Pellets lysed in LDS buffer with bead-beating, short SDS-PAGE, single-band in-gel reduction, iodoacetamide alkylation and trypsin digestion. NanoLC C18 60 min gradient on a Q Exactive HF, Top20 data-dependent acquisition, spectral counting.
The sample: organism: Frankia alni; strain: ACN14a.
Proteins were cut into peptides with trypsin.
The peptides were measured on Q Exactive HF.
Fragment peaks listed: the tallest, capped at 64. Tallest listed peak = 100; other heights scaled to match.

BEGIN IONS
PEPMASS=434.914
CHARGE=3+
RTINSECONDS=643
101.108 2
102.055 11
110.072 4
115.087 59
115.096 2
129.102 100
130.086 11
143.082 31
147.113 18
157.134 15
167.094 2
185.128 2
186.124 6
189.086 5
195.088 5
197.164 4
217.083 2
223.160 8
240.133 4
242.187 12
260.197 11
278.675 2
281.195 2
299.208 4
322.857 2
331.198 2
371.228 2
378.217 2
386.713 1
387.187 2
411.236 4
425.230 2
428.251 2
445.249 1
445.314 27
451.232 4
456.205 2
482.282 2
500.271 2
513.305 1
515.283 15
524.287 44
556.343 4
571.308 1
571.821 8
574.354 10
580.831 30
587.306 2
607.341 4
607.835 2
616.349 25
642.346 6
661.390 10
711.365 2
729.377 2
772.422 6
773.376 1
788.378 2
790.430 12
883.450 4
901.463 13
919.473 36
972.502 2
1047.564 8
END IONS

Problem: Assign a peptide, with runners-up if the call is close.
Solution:
* AAIKEESEGKLK, almost certain

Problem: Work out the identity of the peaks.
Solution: immonium K = 101.108; immonium E = 102.055; a2 = 115.087; y1-H2O = 129.102; y1-NH3 = 130.086; b2 = 143.082; y1 = 147.113; internal-AI-CO = 157.134; internal-AI = 185.128; internal-GK = 186.124; internal-ES-CO = 189.086; internal-ES = 217.083; y4++ = 223.160; y2-H2O = 242.187; y2 = 260.197; y5-H2O++ = 278.675; internal-GKL = 299.208; y6++ = 331.198; internal-IKE = 371.228; y7-H2O++ = 386.713; internal-KEE = 387.187; y11+++ = 411.236; internal-EGKL = 428.251; y4 = 445.314; y8-H2O++ = 451.232; internal-IKEE = 500.271; b5 = 513.305; y9-H2O++ = 515.283; y9++ = 524.287; y5-H2O = 556.343; y10-H2O++ = 571.821; y5 = 574.354; y10++ = 580.831; y11-H2O++ = 607.341; y11-NH3++ = 607.835; y11++ = 616.349; b6 = 642.346; y6 = 661.390; b7-H2O = 711.365; b7 = 729.377; y7-H2O = 772.422; y7 = 790.430; y8-H2O = 901.463; y8 = 919.473; y9 = 1047.564